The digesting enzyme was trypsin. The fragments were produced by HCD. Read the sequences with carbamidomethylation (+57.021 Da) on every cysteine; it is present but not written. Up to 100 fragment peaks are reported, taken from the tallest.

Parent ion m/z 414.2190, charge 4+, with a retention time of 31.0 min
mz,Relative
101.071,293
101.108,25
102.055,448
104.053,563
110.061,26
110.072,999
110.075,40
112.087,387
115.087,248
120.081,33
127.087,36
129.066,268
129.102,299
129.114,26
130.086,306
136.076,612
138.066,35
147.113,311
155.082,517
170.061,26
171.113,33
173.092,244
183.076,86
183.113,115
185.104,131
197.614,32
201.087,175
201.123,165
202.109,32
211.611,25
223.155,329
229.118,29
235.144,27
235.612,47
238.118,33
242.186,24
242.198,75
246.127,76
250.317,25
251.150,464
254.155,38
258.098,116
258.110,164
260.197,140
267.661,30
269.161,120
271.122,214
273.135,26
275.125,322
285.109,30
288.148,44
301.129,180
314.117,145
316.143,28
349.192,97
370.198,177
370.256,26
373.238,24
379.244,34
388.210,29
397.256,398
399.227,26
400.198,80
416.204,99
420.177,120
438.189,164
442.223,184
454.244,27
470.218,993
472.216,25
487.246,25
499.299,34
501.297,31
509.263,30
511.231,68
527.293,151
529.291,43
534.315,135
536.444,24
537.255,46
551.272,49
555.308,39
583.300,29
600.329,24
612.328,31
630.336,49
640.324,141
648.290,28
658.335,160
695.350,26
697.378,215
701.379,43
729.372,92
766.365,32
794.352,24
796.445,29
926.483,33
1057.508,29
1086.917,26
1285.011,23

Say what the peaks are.
internal GA-CO 101.071; K immonium 101.108; a1 102.055; M immonium 104.053; H immonium 110.072; R-NH3 immonium 112.087; internal GA 129.066; y1-H2O 129.102; R immonium 129.114; y1-NH3 130.086; Y immonium 136.076; y1 147.113; internal IG 171.113; a2 173.092; b2-H2O 183.076; b2 201.087; internal EV-CO 201.123; internal HL-CO 223.155; internal EV 229.118; b4-H2O++ 235.612; y2-H2O 242.186; internal HL 251.150; internal GAE 258.110; y2 260.197; y4++ 267.661; internal YH-CO 273.135; internal HH 275.125; internal MR 288.148; internal YH 301.129; b3-H2O 314.117; y5++ 349.192; y3-H2O 379.244; internal HHL 388.210; y3 397.256; internal VYH 400.198; internal YHH 438.189; y7-H2O++ 454.244; b4-H2O 470.218; y4 534.315; internal VYHH 537.255; internal YHHL 551.272; b5-H2O 583.300; a6 630.336; b6-H2O 640.324; b6 658.335; y5 697.378; a7 701.379; b7 729.372; y6 796.445

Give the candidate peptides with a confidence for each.
EAMRIGAEVYHHLK (prob. 99%)

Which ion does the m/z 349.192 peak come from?
Assignment for m/z 349.192: y5++, i.e. the last 5 residues (YHHLK), charge 2+.

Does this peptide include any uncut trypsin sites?
Cleavage was missed after R4, for a total of 1.

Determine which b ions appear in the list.
b2, b6 and b7.